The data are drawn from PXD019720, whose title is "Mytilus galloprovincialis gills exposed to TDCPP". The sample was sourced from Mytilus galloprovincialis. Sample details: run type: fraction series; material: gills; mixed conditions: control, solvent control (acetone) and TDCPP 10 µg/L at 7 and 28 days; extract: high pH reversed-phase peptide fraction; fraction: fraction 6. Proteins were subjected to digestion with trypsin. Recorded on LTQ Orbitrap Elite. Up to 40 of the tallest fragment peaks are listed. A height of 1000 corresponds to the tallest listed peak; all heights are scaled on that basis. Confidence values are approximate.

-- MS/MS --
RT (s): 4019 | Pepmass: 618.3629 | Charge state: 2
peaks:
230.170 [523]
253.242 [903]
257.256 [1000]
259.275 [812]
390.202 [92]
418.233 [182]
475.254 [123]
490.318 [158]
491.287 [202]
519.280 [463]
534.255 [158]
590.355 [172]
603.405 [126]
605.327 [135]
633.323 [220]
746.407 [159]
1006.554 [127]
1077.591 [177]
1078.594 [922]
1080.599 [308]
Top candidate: (tmt)-C(cam)SGVINK(tmt) [90%]
Chemical formula: C47[13C]8H96N12[15N]2O15S
Precursor mass error: +0.2 ppm
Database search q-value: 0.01
Observed mass: 1234.711 Da
Fragment assignments: [(230.17, "cleaved tag"), (633.32, "b4"), (746.41, "b5"), (490.32, "y2"), (534.26, "b3"), (605.33, "a4"), (603.41, "y3"), (390.20, "b1")]